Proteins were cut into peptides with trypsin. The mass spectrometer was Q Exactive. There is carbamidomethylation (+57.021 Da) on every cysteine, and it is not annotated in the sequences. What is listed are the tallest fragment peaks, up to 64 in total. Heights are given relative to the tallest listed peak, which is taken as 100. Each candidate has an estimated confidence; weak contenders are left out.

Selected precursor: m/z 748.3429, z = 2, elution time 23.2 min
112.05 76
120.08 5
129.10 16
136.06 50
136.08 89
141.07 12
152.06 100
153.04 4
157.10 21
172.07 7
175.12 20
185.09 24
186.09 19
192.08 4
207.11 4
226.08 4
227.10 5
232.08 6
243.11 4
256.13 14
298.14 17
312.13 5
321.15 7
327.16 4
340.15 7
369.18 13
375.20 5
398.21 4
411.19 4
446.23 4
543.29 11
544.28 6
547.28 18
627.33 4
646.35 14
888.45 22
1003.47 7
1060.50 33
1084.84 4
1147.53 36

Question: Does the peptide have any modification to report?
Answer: Modifications to report: none.

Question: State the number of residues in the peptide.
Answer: 16 residues.

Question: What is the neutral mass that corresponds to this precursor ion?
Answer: First m/z − 1.00728, then × 2: 1494.671 Da.

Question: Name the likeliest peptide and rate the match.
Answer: GGAYSGDGGQVTAAER
Certainty: 0.99
Could also be: -

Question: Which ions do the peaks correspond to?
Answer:
Y immonium: 136.08
y1: 175.12
b3: 186.09
internal GGQ: 243.11
y3: 375.20
y4: 446.23
y5: 547.28
y6: 646.35
y9: 888.45
y10: 1003.47
y11: 1060.50
y12: 1147.53

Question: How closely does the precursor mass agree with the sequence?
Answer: The theoretical value, m/z 748.3422, yields a relative error of +0.9 ppm.

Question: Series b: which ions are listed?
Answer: b3.